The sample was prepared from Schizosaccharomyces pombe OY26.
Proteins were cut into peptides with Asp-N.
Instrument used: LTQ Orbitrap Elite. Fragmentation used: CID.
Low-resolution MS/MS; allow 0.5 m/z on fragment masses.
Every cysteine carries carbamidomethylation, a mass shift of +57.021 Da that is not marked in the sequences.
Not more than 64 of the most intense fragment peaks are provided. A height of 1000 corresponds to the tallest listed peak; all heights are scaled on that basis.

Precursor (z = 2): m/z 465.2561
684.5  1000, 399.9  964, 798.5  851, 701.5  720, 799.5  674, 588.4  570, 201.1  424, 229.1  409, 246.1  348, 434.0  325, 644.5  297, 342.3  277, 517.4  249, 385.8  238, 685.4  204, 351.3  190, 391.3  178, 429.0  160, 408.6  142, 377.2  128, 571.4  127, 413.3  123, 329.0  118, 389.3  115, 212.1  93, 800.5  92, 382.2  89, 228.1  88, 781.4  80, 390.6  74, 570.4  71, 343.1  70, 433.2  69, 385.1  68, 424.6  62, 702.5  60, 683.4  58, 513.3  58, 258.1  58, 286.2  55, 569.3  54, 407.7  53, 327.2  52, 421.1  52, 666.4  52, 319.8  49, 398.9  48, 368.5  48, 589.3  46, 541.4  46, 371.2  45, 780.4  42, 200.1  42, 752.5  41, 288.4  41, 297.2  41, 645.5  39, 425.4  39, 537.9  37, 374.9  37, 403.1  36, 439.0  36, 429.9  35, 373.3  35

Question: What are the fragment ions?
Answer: 246.1 [y2+], 644.5 [y5+], 286.2 [b3+], 571.4 [b5+], 684.5 [b6+], 798.5 [b7+], 399.9 [b7++], 228.1 [y2-H2O+], 342.3 [y3-NH3+], 666.4 [b6-H2O+], 780.4 [b7-H2O+], 781.4 [b7-NH3+], 258.1 [a3+], 645.5 [y5+ 13C], 685.4 [b6+ 13C]

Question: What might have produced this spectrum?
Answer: DGIREINI (0.85); or LDRDALGGL (0.05)

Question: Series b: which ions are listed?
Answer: b3, b5, b6 and b7.

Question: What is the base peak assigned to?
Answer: m/z 684.5 is due to b6+, that is, the first 6 residues (DGIREI), charge 1+.

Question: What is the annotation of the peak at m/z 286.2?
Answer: m/z: 286.2 | Ion: b3+ | Description: the first 3 residues (DGI), charge 1+